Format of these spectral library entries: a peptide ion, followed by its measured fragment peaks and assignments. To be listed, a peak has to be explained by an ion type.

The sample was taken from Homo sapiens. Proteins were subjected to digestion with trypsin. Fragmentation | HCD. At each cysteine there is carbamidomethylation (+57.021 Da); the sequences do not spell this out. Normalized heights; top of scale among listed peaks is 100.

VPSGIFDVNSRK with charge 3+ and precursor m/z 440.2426
```text
120.081, 100% [immonium F]
129.103, 23% [y1-18]
130.087, 10% [y1-17]
143.118, 11% [GI-28 internal]
147.113, 17% [y1]
157.098, 22% [PS-28 internal]
169.134, 27% [a2]
171.113, 6% [GI internal]
185.093, 16% [PS internal]
197.129, 12% [b2]
224.104, 12% [PSG-18 internal]
235.109, 6% [FD-28 internal]
242.114, 24% [PSG internal]
258.145, 17% [SGI internal]
263.104, 12% [FD internal]
284.162, 5% [b3]
355.198, 22% [PSGI internal]
390.249, 17% [y3]
487.263, 14% [y4-17]
504.290, 59% [y4]
603.360, 38% [y5]
617.293, 30% [PSGIFD internal]
701.356, 7% [y6-17]
716.367, 5% [b7]
718.385, 42% [y6]
848.432, 5% [y7-17]
865.454, 53% [y7]
1122.599, 9% [y10]
```
Match probability: 0.99

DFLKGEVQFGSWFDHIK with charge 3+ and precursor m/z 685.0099
```text
101.071, 36% [immonium Q]
110.071, 9% [immonium H]
120.081, 100% [immonium F]
129.102, 31% [y1-18]
130.086, 7% [y1-17]
145.061, 7% [GS internal]
147.113, 15% [y1]
159.092, 33% [immonium W]
228.134, 5% [VQ internal]
235.108, 53% [a2]
242.187, 8% [y2-18]
260.198, 8% [y2]
263.103, 28% [b2]
376.190, 6% [b3]
397.256, 16% [y3]
400.163, 8% [FDH internal]
414.238, 8% [KGEV internal]
414.711, 6% [y6-17^2+]
495.260, 5% [y4-17]
512.284, 18% [y4]
659.354, 29% [y5]
690.345, 32% [b6]
789.414, 36% [b7]
845.434, 21% [y6]
917.475, 24% [b8]
932.463, 17% [y7]
989.483, 38% [y8]
1136.554, 24% [y9]
```
Match probability: 0.99